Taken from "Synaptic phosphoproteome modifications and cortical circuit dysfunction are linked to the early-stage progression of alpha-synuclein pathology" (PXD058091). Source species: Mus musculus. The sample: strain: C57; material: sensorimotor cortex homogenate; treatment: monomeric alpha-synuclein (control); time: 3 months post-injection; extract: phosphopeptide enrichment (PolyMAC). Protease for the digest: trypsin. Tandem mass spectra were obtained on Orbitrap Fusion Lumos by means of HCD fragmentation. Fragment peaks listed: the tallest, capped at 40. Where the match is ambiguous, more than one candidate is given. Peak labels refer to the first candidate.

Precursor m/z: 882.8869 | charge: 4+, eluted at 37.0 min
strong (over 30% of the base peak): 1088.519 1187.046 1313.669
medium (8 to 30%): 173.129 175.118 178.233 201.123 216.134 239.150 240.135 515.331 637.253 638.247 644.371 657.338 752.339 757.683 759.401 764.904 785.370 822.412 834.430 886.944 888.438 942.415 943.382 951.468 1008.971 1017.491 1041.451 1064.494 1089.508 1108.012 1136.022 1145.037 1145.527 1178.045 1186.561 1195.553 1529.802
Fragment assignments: {"y1+ +R": 175.12, "y4+ +ILN": 515.33, "y5+ +E": 644.37, "y6+ +D": 759.40, "y7+ +E": 888.44, "y8+ +E": 1017.49, "y9+ +A": 1088.52, "y11+ +PK": 1313.67, "y11++": 657.34, "y13++ +SK": 764.90, "y14++ +D": 822.41, "y15++ +E": 886.94, "y16++ +E": 951.47, "y17++ +D": 1008.97, "y20++ +GSQ": 1145.04, "y21++ +T": 1195.55, "y18-NH3++": 1064.49, "y19-NH3++": 1108.01, "y20-H2O++": 1136.02, "y21-H2O++": 1186.56, "y21-NH3++": 1187.05, "b2-H2O+": 239.15, "b2-NH3+": 240.14, "b10-H3PO4+": 1041.45, "internal VT-CO": 173.13, "internal VT": 201.12, "internal SK": 216.13}
Interpretation: QKS[Phospho]DAEEDGVTGSQDEEDSKPKAEEDEILNR (medium, 75%); QKSDAEEDGVTGS[Phospho]QDEEDSKPKAEEDEILNR (very low, 15%); QKSDAEEDGVT[Phospho]GSQDEEDSKPKAEEDEILNR (very low, 5%)
The doubt is over which residue is modified.
Source protein: Calnexin (Canx, P35564)